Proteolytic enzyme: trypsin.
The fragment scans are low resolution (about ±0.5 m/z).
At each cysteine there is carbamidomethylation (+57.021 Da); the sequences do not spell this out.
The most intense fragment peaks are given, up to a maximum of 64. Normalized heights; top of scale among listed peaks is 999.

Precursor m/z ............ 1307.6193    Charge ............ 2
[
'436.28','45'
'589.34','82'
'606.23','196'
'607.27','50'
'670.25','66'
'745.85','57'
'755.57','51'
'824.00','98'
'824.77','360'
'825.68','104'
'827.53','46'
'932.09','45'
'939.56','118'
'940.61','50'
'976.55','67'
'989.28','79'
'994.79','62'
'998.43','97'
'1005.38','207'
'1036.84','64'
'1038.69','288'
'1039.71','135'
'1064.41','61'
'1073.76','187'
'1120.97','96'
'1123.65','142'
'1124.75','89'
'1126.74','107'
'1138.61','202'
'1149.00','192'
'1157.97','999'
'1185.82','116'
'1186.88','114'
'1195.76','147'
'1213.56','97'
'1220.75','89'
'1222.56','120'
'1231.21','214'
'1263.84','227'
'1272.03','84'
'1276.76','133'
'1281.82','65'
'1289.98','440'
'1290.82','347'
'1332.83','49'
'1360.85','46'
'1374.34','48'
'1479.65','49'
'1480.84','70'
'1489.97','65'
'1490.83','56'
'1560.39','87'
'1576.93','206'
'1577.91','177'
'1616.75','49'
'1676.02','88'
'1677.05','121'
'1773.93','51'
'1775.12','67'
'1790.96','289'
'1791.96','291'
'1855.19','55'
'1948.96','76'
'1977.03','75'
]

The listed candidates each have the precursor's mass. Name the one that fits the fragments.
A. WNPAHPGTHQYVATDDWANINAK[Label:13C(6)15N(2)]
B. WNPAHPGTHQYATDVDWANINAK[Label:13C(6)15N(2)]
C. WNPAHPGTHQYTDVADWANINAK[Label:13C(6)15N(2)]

B, WNPAHPGTHQYATDVDWANINAK[Label:13C(6)15N(2)].

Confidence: 0.99
Annotation: y4-NH3 = 436.28 | b5-NH3 = 589.34 | b5 = 606.23 | b5 13C = 607.27 | y7 = 824.77 | y7 13C = 825.68 | y8 = 939.56 | y8 13C = 940.61 | b17^2+ = 989.28 | b9 = 998.43 | y18^2+ = 1005.38 | y9 = 1038.69 | y9 13C = 1039.71 | y19^2+ = 1073.76 | b10 = 1126.74 | y21^2+ = 1157.97 | b11 = 1289.98 | b11 13C = 1290.82 | a12 = 1332.83 | b12 = 1360.85 | b14 = 1576.93 | b14 13C = 1577.91 | y14 = 1616.75 | b15 = 1676.02 | b16-NH3 = 1773.93 | b16-NH3 13C = 1775.12 | b16 = 1790.96 | b16 13C = 1791.96 | y16 = 1855.19 | a17 = 1948.96 | b17 = 1977.03